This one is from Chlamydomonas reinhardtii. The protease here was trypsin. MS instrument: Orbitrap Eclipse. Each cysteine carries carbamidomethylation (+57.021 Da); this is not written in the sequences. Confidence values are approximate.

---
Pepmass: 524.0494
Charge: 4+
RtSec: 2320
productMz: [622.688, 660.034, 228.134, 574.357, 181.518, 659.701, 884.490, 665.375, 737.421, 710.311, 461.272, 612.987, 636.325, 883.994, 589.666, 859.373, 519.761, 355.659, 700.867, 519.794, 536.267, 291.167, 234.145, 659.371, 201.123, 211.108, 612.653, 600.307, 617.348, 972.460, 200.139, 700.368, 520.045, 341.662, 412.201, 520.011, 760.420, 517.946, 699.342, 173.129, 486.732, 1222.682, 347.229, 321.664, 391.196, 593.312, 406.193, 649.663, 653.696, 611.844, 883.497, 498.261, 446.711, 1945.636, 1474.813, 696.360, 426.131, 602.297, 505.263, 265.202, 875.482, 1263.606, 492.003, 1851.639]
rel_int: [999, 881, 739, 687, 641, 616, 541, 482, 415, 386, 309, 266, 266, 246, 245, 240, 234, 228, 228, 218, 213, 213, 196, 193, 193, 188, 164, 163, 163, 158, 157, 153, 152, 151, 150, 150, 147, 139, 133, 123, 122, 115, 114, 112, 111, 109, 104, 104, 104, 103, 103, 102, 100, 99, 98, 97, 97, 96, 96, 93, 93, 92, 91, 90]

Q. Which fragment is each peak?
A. 234.145 [y2] | 347.229 [y3] | 461.272 [y4] | 574.357 [y5] | 737.421 [y6] | 884.490 [y7] | 1222.682 [y10] | 611.844 [y10²⁺] | 883.994 [y15²⁺] | 589.666 [y15³⁺] | 622.688 [y16³⁺] | 665.375 [y17³⁺] | 228.134 [b2] | 760.420 [b13²⁺] | 498.261 [y8-NH3²⁺] | 875.482 [y15-NH3²⁺] | 211.108 [b2-NH3] | 200.139 [a2] | 519.794 [p-NH3⁴⁺] | 173.129 [internal LS-CO] | 201.123 [internal LS] | 391.196 [internal YLN] | 520.045 [p-NH3⁴⁺ isotope]

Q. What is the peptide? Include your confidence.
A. VQVSSNKKPLQFYLNLSK [99%]

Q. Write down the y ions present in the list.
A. y2, y3, y4, y5, y6, y7, y10, y15, y16 and y17.

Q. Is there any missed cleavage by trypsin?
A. 1, on the C-terminal side of K7.